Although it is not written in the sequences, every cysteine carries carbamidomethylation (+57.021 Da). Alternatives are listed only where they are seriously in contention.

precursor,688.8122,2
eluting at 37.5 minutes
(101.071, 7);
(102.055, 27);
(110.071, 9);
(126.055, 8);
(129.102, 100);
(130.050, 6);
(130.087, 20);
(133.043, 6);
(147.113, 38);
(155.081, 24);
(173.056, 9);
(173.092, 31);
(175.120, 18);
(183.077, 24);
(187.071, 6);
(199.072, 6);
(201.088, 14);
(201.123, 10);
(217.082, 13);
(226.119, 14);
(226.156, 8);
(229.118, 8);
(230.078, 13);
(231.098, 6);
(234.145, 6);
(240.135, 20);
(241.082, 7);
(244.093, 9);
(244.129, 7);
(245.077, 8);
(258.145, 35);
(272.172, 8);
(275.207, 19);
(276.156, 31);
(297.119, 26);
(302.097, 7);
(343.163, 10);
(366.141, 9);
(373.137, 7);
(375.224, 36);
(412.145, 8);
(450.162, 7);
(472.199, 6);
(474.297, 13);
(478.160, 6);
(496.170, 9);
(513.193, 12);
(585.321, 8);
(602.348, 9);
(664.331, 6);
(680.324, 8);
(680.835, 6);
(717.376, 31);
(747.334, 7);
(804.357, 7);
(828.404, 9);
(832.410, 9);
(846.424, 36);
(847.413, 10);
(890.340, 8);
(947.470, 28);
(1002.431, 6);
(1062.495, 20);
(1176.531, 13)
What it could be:
1. EANDTEDQVVEK | secure
Monoisotopic mass: 1375.6103 Da | Precursor mass error: -0.3 ppm | Share of listed intensity explained: 70% | Bond coverage: 10 of 11 | Protein: PX domain-containing protein (DPMN_036168, A0A9D4MB20) | Position in protein: 314-325 | Residues whose order the peaks leave open: E1-A2
Assigned peaks:
m/z 147.113: y1
m/z 276.156: y2
m/z 375.224: y3
m/z 474.297: y4
m/z 602.348: y5
m/z 717.376: y6
m/z 846.424: y7
m/z 947.470: y8
m/z 1062.495: y9
m/z 1176.531: y10
m/z 201.088: b2
m/z 129.102: y1-H2O
m/z 130.087: y1-NH3
m/z 258.145: y2-H2O
m/z 585.321: y5-NH3
m/z 828.404: y7-H2O
m/z 183.077: b2-H2O
m/z 297.119: b3-H2O
m/z 412.145: b4-H2O
m/z 513.193: b5-H2O
m/z 102.055: a1
m/z 173.092: a2
m/z 199.072: DT-H2O internal
m/z 201.123: VE-CO internal
m/z 217.082: DT internal
m/z 229.118: VE internal
m/z 230.078: ND internal
m/z 231.098: TE internal
m/z 244.093: DQ internal
m/z 245.077: ED internal
m/z 343.163: DQV internal
m/z 373.137: EDQ internal
m/z 101.071: Q immonium

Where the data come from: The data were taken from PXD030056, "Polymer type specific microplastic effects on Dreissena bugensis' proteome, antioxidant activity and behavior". The sample under study is from Dreissena rostriformis bugensis. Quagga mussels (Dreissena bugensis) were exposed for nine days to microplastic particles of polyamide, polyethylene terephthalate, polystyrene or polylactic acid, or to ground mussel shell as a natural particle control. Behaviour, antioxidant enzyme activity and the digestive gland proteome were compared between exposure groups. Sample details: material: digestive gland. Protease: trypsin. Instrument used: Q Exactive HF-X.